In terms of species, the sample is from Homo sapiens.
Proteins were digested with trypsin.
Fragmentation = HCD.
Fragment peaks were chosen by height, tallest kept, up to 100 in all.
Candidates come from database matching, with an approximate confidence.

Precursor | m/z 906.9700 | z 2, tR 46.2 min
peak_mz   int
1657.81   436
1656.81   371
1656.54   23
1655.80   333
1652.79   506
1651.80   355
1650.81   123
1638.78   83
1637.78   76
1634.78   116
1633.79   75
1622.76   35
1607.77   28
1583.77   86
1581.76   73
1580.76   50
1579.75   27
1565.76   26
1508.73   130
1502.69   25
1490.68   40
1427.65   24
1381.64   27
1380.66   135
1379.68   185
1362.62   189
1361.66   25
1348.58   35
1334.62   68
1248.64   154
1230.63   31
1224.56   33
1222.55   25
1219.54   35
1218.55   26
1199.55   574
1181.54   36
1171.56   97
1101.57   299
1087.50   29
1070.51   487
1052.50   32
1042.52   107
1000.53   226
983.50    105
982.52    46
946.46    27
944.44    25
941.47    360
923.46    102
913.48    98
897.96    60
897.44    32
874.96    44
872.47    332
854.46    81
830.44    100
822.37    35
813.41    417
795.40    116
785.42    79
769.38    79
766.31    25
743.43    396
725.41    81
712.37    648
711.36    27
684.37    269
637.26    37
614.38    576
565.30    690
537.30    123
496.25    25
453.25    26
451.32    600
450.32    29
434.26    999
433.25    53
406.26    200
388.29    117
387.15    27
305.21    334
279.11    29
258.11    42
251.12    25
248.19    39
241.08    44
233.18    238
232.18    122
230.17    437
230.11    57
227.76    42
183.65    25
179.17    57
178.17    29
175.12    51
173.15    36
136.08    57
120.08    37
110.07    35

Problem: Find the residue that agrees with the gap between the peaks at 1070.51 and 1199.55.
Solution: The gap amounts to 129.04; the matching residue is glutamate (E) at residue mass 129.04.

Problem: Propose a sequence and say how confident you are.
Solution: (tmtpro)-EMFTQEEYK(tmtpro) (high)

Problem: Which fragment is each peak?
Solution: b1+ at 434.26; b2+ at 565.30; b3+ at 712.37; y1+ at 451.32; y2+ at 614.38; b7+ at 1199.55; b6+ at 1070.51; b4+ at 813.41; y3+ at 743.43; b5+ at 941.47; tag ion at 305.21; y4+ at 872.47; y6+ at 1101.57; a3+ at 684.37; y5+ at 1000.53; a1+ at 406.26; b8+ at 1362.62; y8+ at 1379.68; y7+ at 1248.64; a2+ at 537.30; b4-H2O+ at 795.40; a6+ at 1042.52; y5-NH3+ at 983.50; b5-H2O+ at 923.46; a5+ at 913.48; a7+ at 1171.56; y3-H2O+ at 725.41; y4-H2O+ at 854.46; a4+ at 785.42; a8+ at 1334.62; p-H2O++ at 897.96; int(TQ) at 230.11; immonium Y at 136.08; y5-H2O+ at 982.52; int(QE) at 258.11; immonium F at 120.08; b7-H2O+ at 1181.54; b6-H2O+ at 1052.50; y7-H2O+ at 1230.63; int(MF) at 279.11; int(QEE) at 387.15; y8-H2O+ at 1361.66; int(MF-CO) at 251.12

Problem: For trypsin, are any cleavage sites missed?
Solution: No.

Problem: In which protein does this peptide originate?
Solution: UPF0489 protein C5orf22 (C5orf22, Q49AR2), residues 265 to 273.

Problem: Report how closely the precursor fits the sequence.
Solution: The m/z calculates to 906.9703, so the error is -0.4 ppm.

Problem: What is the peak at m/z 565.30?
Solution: m/z 565.30 represents b2+, namely the first 2 residues (EM), charge 1+.